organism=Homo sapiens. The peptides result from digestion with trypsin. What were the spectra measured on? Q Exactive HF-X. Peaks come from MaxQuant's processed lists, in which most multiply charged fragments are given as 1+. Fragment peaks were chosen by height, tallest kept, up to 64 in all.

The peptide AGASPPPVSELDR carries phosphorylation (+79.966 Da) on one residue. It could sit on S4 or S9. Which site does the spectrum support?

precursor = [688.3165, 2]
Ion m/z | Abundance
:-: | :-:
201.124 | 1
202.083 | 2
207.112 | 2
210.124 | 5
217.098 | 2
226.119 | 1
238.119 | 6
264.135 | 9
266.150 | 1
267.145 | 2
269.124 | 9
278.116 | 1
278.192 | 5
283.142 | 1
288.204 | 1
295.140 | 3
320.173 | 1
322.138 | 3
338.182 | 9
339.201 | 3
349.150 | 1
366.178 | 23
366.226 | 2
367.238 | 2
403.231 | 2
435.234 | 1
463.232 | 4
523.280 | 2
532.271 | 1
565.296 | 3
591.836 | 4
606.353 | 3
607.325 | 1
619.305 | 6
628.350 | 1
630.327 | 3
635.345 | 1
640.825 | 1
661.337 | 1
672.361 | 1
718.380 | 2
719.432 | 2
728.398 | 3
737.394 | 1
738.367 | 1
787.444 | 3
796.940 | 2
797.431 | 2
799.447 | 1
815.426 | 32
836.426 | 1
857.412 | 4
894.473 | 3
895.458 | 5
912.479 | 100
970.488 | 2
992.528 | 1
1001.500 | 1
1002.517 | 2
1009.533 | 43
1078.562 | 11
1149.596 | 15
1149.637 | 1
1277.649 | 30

The modification resides on S4; written in full, AGAS[Phospho]PPPVSELDR. Localization to S4 is in line with y7 at 815.426, y8 at 912.479 and y9 at 1009.533; localization to S9 is not.

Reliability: 0.99
What each peak is: b4-H3PO4 269.124; b5-H3PO4 366.178; y3 403.231; b6-H3PO4 463.232; y4 532.271; y5 619.305; y6 718.380; y7 815.426; y8-H2O 894.473; y8-NH3 895.458; y8 912.479; y9 1009.533; y10-H3PO4 1078.562; y11-H3PO4 1149.596